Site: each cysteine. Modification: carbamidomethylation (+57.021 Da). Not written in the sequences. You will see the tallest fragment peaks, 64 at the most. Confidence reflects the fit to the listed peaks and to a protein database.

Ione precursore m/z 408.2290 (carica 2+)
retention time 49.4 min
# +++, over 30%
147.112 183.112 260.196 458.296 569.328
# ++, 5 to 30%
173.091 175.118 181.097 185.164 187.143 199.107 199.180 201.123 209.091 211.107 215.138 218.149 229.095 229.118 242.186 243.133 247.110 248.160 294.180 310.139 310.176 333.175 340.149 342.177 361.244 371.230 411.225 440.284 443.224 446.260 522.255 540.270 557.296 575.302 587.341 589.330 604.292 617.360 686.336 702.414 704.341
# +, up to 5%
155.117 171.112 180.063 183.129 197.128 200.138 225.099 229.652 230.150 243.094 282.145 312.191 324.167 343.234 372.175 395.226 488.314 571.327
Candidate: EVEPTLK
Match confidence: 0.99
Modifications: none
Molecular formula: C36H62N8O13
Precursor error: -0.2 ppm
Intensity explained: 38%
From protein: Tryptophan halogenase (B9G79_11820, A0A1Z3N9P8)
Residues: 94-100
Observed mass: 814.443 Da
Identified fragments: {"147.112": "y1", "201.123": "a2", "211.107": "b2-H2O", "229.118": "b2", "229.652": "y4++", "242.186": "y2-H2O", "260.196": "y2", "294.180": "int PTL-H2O", "312.191": "int PTL", "340.149": "b3-H2O", "343.234": "y3-H2O", "361.244": "y3", "440.284": "y4-H2O", "458.296": "y4", "569.328": "y5-H2O", "587.341": "y5"}
Probable co-eluting peptide: LEELDAK, 2+, precursor 409.22. Ions: y2 218.149, b2 243.133, y3 333.175, b3 372.175, y4 446.260, y5 575.302, y6 704.341

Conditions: The sample: organism: Bdellovibrio bacteriovorus; material: cells; extract: whole cell extract; method: Q Exactive, HCD, 120 min gradient. The proteins underwent trypsin digestion. Tandem mass spectra were obtained by HCD.